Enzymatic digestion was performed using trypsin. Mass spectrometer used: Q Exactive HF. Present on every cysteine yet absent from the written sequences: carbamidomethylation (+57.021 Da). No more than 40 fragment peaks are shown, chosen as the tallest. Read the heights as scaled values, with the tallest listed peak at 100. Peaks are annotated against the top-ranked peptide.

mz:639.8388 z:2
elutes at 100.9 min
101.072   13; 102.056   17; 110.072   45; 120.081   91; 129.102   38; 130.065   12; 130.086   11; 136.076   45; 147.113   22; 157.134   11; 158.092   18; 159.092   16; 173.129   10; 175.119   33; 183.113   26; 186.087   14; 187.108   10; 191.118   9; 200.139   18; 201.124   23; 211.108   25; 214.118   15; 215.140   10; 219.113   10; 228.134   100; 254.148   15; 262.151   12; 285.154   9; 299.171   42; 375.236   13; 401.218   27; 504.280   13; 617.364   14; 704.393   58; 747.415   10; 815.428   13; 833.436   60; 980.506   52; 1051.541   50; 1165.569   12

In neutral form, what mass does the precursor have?
Applying (m/z − 1.00728) × 2 yields 1277.663 Da.

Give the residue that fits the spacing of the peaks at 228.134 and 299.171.
The spacing of 71.037 matches alanine (A), whose residue mass is 71.037.

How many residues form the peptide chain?
Its length is 11 residues.

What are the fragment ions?
175.119: y1
262.151: y2
375.236: y3
504.280: y4
617.364: y5
704.393: y6
833.436: y7
980.506: y8
1051.541: y9
228.134: b2
299.171: b3
158.092: y1-NH3
815.428: y7-H2O
211.108: b2-NH3
200.139: a2
173.129: int. SL-CO
183.113: int. SL-H2O
186.087: int. NA
191.118: int. AF-CO
201.124: int. SL
219.113: int. AF
102.056: imm. E
120.081: imm. F

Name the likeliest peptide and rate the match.
LNAFESLELSR (99%)

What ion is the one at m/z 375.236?
The peak at m/z 375.236 is assigned to y3, which represents the last 3 residues (LSR), charge 1+.